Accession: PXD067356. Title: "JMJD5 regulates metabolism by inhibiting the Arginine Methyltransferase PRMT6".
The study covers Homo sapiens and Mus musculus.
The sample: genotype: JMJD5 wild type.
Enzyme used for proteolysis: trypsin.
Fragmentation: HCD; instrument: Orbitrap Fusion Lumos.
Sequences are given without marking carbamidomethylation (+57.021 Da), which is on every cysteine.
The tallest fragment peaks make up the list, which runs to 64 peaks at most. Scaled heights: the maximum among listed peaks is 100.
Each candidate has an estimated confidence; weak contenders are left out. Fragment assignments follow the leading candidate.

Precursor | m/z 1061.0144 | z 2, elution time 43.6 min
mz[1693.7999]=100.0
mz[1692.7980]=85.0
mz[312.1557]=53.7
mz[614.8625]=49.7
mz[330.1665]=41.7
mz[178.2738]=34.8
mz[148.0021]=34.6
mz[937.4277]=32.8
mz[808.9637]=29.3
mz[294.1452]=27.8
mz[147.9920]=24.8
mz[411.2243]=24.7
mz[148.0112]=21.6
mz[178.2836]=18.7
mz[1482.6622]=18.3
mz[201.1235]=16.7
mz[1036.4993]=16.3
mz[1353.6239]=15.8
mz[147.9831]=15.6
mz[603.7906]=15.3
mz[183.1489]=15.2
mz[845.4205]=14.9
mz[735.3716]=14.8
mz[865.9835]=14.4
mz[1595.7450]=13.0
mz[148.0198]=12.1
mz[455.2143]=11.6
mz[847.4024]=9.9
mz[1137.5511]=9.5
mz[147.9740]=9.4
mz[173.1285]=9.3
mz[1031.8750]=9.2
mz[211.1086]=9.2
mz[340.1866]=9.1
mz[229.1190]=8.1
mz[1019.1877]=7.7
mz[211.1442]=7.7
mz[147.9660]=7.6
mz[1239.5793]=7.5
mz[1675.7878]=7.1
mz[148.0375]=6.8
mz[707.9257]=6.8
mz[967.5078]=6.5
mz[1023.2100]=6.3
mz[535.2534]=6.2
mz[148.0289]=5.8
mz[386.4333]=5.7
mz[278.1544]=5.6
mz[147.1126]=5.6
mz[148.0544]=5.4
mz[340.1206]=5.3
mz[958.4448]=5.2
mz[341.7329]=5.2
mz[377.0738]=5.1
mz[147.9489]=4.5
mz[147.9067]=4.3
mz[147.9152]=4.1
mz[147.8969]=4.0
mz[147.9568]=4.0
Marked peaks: y1 +K (147.1126) | y2 +M (278.1544) | y4 +EQ (535.2534) | y6 +SL (735.3716) | y8 +SD (937.4277) | y9 +V (1036.4993) | y10 +T (1137.5511) | y12 +DT (1353.6239) | y13 +E (1482.6622) | y14 +L (1595.7450) | y15 +P (1692.7980) | b2 +EV (229.1190) | b3 +T (330.1665) | y15-NH3 (1675.7878) | b2-H2O (211.1086) | b3-H2O (312.1557) | b4-H2O (411.2243) | a2 (201.1235) | internal-PLE (340.1866) | internal-PLED (455.2143) | y15 M+1 (1693.7999)
Matches:
- EVTVPLEDTTVSDSLEQMK (confidence 99%)
Mods: none
Bonds covered: 13 of 18
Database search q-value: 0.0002
Source protein: Teashirt homolog 3 (TSHZ3, Q63HK5)
Residues: 101-119
Species: Homo sapiens
Order taken from the database: E1-V2, D8-T9, S12-D13, S14-L15, E16-Q17